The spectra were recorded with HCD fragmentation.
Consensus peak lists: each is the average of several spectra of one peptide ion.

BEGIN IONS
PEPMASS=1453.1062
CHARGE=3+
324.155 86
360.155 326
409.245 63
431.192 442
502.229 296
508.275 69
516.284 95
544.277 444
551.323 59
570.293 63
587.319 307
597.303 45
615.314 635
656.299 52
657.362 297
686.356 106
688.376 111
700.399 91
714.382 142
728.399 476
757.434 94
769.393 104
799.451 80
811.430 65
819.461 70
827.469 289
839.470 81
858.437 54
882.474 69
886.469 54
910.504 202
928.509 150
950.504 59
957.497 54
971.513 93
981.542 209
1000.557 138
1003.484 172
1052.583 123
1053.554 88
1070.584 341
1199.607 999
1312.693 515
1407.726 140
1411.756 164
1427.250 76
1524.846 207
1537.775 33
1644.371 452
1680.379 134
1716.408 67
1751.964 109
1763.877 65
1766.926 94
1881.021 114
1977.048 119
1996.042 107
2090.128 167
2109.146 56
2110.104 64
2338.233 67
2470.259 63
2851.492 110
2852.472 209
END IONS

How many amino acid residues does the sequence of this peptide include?
It has 41 residues.

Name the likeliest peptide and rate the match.
APFDAIIVTAAPPEIPTALMTQLDEGGILVLPVGEEHQYLK
Probability correct: 0.99
Other possibilities: none

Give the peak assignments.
{"324.155": "int(PPE)", "360.155": "int(PFD)", "431.192": "b4", "502.229": "b5", "544.277": "int(PFDAI)", "551.323": "y4", "587.319": "a6", "597.303": "b6-18", "615.314": "b6", "657.362": "int(PFDAII)", "688.376": "y5", "700.399": "a7", "728.399": "b7", "819.461": "y14^2", "827.469": "b8", "839.470": "y15-17^2", "910.504": "b9-18", "928.509": "b9", "981.542": "b10-18", "1003.484": "y8", "1052.583": "b11-18", "1070.584": "b11", "1199.607": "y10", "1312.693": "y11", "1411.756": "y12", "1524.846": "y13", "1644.371": "y30^2", "1751.964": "y16", "1881.021": "y17", "1996.042": "y18", "2109.146": "y19", "2338.233": "y21", "2851.492": "y26", "2852.472": "y26+i"}

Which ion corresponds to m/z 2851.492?
Identity of m/z 2851.492: y26 - the last 26 residues (PTALMTQLDEGGILVLPVGEEHQYLK), charge 1+.

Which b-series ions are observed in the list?
b4, b5, b6, b7, b8, b9 and b11.

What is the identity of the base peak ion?
The ion y10 accounts for m/z 1199.607: the last 10 residues (PVGEEHQYLK), charge 1+.

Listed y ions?
y4, y5, y8, y10, y11, y12, y13, y14, y16, y17, y18, y19, y21, y26 and y30.